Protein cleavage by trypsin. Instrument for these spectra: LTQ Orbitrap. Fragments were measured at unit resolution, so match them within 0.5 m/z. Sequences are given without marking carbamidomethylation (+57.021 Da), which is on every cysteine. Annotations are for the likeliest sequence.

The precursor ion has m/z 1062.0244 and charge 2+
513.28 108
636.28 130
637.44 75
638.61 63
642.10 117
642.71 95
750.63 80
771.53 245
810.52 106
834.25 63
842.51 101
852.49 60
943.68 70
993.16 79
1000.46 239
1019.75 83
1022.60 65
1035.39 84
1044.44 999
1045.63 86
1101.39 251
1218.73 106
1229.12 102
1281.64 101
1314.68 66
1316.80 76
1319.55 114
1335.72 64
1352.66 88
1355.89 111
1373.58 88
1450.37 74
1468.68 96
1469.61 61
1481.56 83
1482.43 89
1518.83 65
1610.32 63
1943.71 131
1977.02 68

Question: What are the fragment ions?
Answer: y4 (513.28), y5 +E (642.10), y6 +E (771.53), y8 +TA (943.68), y9 +G (1000.46), y10 +T (1101.39), y12 +SQ (1316.80), y13 +G (1373.58), b6 (750.63), b9 +GSQ (1022.60), b12 +TGT (1281.64), b13 +A (1352.66), b14 +E (1481.56), y14-H2O (1518.83), b13-NH3 (1335.72), y7 or y15^2+ (842.51), b14 M+1 (1482.43)

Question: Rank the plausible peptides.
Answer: NIIVFYGSQTGTAEEFANR(+6.02)
Assignment confidence: 0.99